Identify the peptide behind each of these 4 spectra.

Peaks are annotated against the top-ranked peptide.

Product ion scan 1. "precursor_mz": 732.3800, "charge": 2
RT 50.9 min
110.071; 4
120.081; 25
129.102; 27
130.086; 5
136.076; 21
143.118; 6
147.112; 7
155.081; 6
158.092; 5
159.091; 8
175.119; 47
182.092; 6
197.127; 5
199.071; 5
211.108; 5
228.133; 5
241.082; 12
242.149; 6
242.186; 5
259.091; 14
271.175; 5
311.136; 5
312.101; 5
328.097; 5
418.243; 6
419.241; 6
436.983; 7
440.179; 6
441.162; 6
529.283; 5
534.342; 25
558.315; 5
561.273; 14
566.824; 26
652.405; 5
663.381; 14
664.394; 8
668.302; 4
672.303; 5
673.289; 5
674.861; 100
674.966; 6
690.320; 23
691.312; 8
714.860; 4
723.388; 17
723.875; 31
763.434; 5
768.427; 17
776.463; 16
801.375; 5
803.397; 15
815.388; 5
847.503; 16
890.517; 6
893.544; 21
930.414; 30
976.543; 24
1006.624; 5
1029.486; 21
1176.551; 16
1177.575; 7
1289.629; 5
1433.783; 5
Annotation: 120.08 [imm. F] | 158.09 [y1-NH3] | 175.12 [y1] | 271.18 [y2-NH3] | 418.24 [y3-NH3] | 534.34 [y4] | 558.32 [y9-NH3²⁺] | 566.82 [y9²⁺] | 663.38 [y5] | 674.86 [y11²⁺] | 776.46 [y6] | 801.38 [b7] | 847.50 [y7] | 930.41 [b8] | 976.54 [y8] | 1029.49 [b9] | 1176.55 [b10] | 1289.63 [b11]
Best hit: DSEREAIEVFIR - 90%

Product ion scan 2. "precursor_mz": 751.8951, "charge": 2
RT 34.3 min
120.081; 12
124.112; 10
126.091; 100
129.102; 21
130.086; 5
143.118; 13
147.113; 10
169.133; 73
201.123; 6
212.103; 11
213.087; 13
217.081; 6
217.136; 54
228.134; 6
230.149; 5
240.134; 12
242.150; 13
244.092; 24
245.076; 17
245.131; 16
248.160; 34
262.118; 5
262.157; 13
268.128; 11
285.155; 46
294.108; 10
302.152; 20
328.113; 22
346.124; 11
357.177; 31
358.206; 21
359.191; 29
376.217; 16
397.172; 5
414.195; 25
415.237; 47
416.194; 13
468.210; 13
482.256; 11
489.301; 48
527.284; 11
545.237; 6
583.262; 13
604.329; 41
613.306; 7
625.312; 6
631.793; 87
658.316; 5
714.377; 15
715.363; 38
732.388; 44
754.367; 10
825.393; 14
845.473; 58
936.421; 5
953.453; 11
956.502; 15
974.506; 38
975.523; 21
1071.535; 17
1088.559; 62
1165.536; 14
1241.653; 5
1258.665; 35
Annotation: 126.09 [imm. K(ac)-NH3] | 129.10 [y1-H2O] | 130.09 [y1-NH3] | 143.12 [imm. K(ac)] | 147.11 [y1] | 217.14 [a2] | 230.15 [y2-H2O] | 242.15 [internal IQ] | 244.09 [internal NE] | 245.13 [b2] | 248.16 [y2] | 285.16 [internal K(ac)N] | 302.15 [internal MK(ac)] | 357.18 [internal NEI] | 358.21 [y3-H2O] | 359.19 [y3-NH3] | 376.22 [y3] | 414.20 [internal K(ac)NE] | 415.24 [b3] | 416.19 [internal MK(ac)N] | 489.30 [y4] | 527.28 [internal K(ac)NEI] | 545.24 [internal MK(ac)NE] | 604.33 [y5] | 658.32 [b5] | 714.38 [y6-H2O] | 715.36 [y6-NH3] | 732.39 [y6] | 845.47 [y7] | 956.50 [y8-H2O] | 974.51 [y8] | 1071.54 [y9-NH3] | 1088.56 [y9] | 1258.67 [y10]
Best hit: IMK(ac)NEIQDLQTK - 98%

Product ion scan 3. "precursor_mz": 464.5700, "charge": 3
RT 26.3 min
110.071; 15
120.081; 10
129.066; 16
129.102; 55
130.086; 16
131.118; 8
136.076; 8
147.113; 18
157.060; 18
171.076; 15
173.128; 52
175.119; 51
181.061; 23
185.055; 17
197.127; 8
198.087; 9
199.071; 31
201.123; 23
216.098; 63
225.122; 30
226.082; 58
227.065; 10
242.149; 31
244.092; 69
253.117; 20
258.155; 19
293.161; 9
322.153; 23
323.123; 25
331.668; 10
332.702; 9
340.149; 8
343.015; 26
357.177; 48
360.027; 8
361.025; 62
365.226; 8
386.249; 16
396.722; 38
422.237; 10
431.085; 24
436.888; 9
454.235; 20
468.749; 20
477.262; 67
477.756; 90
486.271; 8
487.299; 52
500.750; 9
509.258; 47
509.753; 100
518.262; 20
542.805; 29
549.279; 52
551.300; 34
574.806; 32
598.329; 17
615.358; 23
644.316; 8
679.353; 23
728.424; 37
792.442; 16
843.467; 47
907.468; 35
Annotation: 175.12 [y1] | 216.10 [a2] | 226.08 [b2-H2O] | 227.07 [b2-NH3] | 244.09 [b2] | 258.16 [y2-CH4SO] | 322.15 [y2] | 331.67 [y5-NH3²⁺] | 340.15 [b3-NH3] | 357.18 [b3] | 386.25 [y3-CH4SO] | 396.72 [y6²⁺] | 422.24 [y7-CH4SO²⁺] | 454.24 [y7²⁺] | 487.30 [y4-CH4SO] | 509.26 [y8-H2O²⁺] | 509.75 [y8-NH3²⁺] | 518.26 [y8²⁺] | 542.81 [y9-CH4SO²⁺] | 551.30 [y4] | 574.81 [y9²⁺] | 615.36 [y5-CH4SO] | 679.35 [y5] | 792.44 [y6] | 843.47 [y7-CH4SO] | 907.47 [y7]
Best hit: NEIQDLQTKM(ox)R - 99%

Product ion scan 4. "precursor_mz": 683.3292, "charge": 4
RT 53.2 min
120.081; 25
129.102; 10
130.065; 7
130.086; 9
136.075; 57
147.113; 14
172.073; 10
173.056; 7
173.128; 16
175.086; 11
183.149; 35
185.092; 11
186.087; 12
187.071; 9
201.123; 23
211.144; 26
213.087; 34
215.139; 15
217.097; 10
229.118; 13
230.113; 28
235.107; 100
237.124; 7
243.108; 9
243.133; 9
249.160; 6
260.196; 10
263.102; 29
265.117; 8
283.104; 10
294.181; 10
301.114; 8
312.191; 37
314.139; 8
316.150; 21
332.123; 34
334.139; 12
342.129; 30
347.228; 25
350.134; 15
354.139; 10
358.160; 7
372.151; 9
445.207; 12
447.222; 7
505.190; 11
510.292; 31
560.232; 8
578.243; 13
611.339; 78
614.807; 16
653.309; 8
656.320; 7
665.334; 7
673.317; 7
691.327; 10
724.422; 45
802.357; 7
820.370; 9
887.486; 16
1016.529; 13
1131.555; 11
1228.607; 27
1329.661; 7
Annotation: 120.08 [imm. F] | 129.10 [y1-H2O] | 130.09 [y1-NH3] | 136.08 [imm. Y] | 147.11 [y1] | 173.06 [internal DG] | 173.13 [internal SL-CO] | 183.15 [internal PL-CO] | 185.09 [internal PD-CO] | 186.09 [internal GQ] | 187.07 [internal AD] | 201.12 [internal SL] | 211.14 [internal PL] | 213.09 [internal PD] | 215.14 [internal LT] | 229.12 [internal LD] | 235.11 [a2] | 237.12 [internal TY-CO] | 243.13 [internal LE] | 260.20 [y2] | 263.10 [b2] | 265.12 [internal TY] | 294.18 [internal PLT-H2O] | 301.11 [internal DGQ] | 312.19 [internal PLT] | 316.15 [internal SLD] | 332.12 [b3-H2O] | 342.13 [internal PDE] | 347.23 [y3] | 350.13 [b3] | 358.16 [internal DLE] | 372.15 [internal ADGQ] | 445.21 [b4-H2O] | 505.19 [internal PDEY] | 510.29 [y4] | 560.23 [b5-H2O] | 578.24 [b5] | 611.34 [y5] | 614.81 [y10²⁺] | 653.31 [internal PLTPDE] | 656.32 [y11-H2O²⁺] | 665.33 [y11²⁺] | 673.32 [b6-H2O] | 691.33 [b6] | 724.42 [y6] | 802.36 [b7-H2O] | 820.37 [b7] | 887.49 [y7] | 1016.53 [y8] | 1131.56 [y9] | 1228.61 [y10] | 1329.66 [y11]
Best hit: DFSLDLEADGQPLTPDEYLTYSLK - 99%

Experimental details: The sample derives from Homo sapiens. Proteins were cut into peptides with trypsin. Fragmentation mode: HCD.